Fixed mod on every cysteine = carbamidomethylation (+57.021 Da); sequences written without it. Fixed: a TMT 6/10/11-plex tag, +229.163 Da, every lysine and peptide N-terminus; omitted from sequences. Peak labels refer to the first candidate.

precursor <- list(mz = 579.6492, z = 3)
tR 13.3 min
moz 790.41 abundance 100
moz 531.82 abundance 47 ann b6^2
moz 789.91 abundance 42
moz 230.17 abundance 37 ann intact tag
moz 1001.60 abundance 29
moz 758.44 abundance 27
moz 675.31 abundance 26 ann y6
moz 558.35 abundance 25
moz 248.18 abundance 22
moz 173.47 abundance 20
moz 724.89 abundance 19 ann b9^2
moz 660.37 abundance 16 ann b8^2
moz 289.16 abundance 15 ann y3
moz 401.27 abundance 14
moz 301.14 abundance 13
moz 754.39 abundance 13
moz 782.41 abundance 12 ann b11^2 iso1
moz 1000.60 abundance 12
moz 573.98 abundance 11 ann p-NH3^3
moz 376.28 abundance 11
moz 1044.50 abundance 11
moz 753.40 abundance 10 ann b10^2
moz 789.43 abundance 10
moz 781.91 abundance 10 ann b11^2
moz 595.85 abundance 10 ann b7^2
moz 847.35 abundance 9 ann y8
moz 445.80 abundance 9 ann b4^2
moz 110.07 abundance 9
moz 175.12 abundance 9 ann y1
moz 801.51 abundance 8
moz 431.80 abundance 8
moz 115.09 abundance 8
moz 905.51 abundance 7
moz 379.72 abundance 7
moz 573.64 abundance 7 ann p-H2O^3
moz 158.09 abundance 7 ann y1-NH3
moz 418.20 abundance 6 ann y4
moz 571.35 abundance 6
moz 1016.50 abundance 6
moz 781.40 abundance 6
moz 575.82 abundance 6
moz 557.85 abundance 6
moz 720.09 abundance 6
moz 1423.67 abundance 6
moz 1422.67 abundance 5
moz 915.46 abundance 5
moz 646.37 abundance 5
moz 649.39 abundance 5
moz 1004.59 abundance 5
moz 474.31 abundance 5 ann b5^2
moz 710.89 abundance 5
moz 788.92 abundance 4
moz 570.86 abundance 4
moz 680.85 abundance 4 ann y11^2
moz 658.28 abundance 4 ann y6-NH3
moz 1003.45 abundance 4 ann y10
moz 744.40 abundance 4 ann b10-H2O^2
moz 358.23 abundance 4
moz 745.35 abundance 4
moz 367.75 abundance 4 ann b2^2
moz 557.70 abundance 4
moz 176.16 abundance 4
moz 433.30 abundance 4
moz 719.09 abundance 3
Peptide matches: {"FKGVGDQEEGGR": 0.99}
Elemental formula: C69[13C]8H123N19[15N]2O24; Calculated mass: 1735.9259 Da; Precursor mass error: -0.1 ppm; Matched intensity: 36%; From protein: J domain-containing protein (CTHT_0065710, G0SGB3); Location: 254-265; Precursor neutral mass: 1735.926 Da

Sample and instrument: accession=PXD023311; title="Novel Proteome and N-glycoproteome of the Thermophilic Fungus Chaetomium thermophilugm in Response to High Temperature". The sample was sourced from Thermochaetoides thermophila. Conditions of this sample: strain: CGMCC 3.17990; material: mycelium; medium: CCM medium; time: 3 days growth; temperature: 30, 50 and 55 °C mixed in one TMT set; fraction: 15. Proteins were proteolysed with trypsin. The spectra come from Q Exactive Plus, and fragmentation was by HCD.